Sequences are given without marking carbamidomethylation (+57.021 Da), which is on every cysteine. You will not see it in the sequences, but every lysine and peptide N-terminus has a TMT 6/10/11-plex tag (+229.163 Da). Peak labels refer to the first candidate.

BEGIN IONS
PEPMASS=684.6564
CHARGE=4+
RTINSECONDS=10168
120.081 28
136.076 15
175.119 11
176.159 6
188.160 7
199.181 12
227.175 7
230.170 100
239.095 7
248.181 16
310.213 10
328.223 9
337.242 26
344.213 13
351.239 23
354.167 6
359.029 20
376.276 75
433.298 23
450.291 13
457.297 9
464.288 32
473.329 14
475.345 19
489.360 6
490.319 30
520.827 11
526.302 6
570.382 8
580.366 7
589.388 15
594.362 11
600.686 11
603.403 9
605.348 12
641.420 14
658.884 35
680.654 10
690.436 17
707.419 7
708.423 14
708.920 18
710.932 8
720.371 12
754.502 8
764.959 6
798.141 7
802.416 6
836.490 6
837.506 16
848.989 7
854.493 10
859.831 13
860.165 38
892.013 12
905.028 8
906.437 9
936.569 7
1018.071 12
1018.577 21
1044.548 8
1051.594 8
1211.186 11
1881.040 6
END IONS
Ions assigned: 120.081 = imm(F) | 230.170 = whole tag | 344.213 = b1 | 351.239 = b2(2+) | 376.276 = y1 | 464.288 = b4(2+) | 490.319 = y2 | 520.827 = b5(2+) | 526.302 = y7(2+) | 589.388 = y3 | 594.362 = b6(2+) | 600.686 = b11(3+) | 658.884 = b7(2+) | 690.436 = y4 | 708.423 = b8(2+) | 708.920 = b8(2+) iso1 | 764.959 = b9(2+) | 798.141 = y16(3+) | 837.506 = y5 | 892.013 = b11-NH3(2+) | 905.028 = y13(2+) | 936.569 = y6 | 1018.071 = y15(2+) | 1018.577 = y15(2+) iso1 | 1051.594 = y7
Leading candidate: NKPEIFEVIRDVFTVNK
Confidence: near certain, 99%
Alternatives: none found
Modifications: only the fixed ones | Monoisotopic mass: 2734.5990 Da | Cleavages seen: 15 of 16 | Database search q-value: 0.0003 | Source protein: Protein unc-13 homolog B (UNC13B, O14795) | Protein positions: 561-577 | Organism: Homo sapiens

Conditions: The sample material stems from Homo sapiens. Recorded for this sample: material: lung tissue; clinical group: never-smoker lung adenocarcinoma without EGFR or ALK alteration; extract: tryptic peptides, high-pH reversed-phase fraction, global proteome; fraction: 6. Digestion of the proteins employed trypsin. Spectra were recorded on Q Exactive using HCD fragmentation.